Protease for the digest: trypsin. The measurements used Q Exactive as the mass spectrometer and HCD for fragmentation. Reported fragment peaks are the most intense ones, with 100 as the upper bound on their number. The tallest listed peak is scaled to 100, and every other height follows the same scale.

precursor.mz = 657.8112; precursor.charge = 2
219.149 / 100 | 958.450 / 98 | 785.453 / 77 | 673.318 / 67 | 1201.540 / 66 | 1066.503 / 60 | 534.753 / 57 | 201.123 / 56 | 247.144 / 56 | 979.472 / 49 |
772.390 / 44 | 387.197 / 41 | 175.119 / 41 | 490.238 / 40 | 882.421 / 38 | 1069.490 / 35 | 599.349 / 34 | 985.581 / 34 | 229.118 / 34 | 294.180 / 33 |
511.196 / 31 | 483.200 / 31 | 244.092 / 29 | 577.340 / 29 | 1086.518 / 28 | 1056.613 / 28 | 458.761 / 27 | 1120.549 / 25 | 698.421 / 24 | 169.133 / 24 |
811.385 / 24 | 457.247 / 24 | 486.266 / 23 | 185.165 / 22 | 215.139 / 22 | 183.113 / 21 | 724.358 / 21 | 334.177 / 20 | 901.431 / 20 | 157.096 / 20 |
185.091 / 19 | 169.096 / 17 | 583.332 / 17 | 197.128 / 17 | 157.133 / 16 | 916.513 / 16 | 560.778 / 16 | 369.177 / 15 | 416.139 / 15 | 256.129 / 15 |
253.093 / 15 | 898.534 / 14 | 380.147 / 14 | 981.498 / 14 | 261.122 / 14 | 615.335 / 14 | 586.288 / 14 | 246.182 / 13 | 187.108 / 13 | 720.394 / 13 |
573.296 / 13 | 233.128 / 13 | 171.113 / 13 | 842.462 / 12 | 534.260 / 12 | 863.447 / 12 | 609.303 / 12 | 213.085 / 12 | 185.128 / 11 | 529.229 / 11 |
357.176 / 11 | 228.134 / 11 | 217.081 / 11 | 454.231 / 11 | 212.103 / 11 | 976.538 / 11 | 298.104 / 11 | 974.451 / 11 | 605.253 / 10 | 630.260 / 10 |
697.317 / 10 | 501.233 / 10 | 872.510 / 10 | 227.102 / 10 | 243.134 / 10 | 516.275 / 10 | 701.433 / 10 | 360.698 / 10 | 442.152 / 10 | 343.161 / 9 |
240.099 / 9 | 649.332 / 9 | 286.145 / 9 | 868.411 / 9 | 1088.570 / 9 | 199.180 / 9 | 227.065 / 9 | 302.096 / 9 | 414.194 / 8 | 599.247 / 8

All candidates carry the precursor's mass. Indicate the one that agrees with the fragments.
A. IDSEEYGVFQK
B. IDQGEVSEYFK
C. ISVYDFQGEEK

The answer is IDQGEVSEYFK, option B.

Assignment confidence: 99%
Peak assignments: y8 at 958.45, y5 at 673.32, y10 at 1201.54, y9-H2O 2+ at 534.75, a2 at 201.12, y6 at 772.39, y9-NH3 at 1069.49, b2 at 229.12, y2 at 294.18, y9 at 1086.52, y3 at 457.25, y7 at 901.43, internal SEY at 380.15, y4 at 586.29, b3 at 357.18, b4 at 414.19